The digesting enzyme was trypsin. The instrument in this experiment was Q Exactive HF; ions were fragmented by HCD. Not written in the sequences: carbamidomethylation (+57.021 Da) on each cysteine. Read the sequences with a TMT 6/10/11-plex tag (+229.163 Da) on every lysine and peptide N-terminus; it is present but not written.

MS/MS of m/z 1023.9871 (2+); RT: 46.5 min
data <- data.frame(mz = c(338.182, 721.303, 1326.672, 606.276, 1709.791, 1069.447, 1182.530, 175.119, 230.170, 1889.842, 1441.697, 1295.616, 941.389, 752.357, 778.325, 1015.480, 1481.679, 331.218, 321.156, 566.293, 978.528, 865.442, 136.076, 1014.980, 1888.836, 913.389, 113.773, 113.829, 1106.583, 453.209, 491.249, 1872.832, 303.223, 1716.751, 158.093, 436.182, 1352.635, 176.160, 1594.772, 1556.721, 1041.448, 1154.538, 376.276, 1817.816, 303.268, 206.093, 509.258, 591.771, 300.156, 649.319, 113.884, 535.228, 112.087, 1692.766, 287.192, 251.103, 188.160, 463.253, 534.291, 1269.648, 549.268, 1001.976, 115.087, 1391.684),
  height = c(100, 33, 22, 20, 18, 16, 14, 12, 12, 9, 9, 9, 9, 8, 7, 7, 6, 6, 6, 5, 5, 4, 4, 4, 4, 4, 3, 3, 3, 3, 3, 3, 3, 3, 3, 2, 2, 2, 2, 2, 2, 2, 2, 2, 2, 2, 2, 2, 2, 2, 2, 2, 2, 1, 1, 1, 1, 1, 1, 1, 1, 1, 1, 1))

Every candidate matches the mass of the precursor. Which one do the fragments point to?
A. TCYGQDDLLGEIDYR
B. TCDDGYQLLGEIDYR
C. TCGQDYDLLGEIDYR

B.

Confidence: confident, 99%
Ions assigned:
ion	m/z
y1	175.119
y2	338.182
y3	453.209
y4	566.293
y6	752.357
y7	865.442
y8	978.528
y9	1106.583
y10	1269.648
y11	1326.672
y12	1441.697
y13	1556.721
y14	1716.751
b1	331.218
b2	491.249
b3	606.276
b4	721.303
b5	778.325
b6	941.389
b7	1069.447
b8	1182.530
b9	1295.616
b10	1352.635
b11	1481.679
b12	1594.772
b13	1709.791
y1-NH3	158.093
y2-NH3	321.156
y3-NH3	436.182
y4-NH3	549.268
b13-NH3	1692.766
a1	303.223
a2	463.253
a6	913.389
a7	1041.448
a8	1154.538
precursor-H2O²⁺	1014.980
precursor-NH3²⁺	1015.480
int LGE	300.156
imm R-NH3	112.087
imm Y	136.076
intact tag	230.170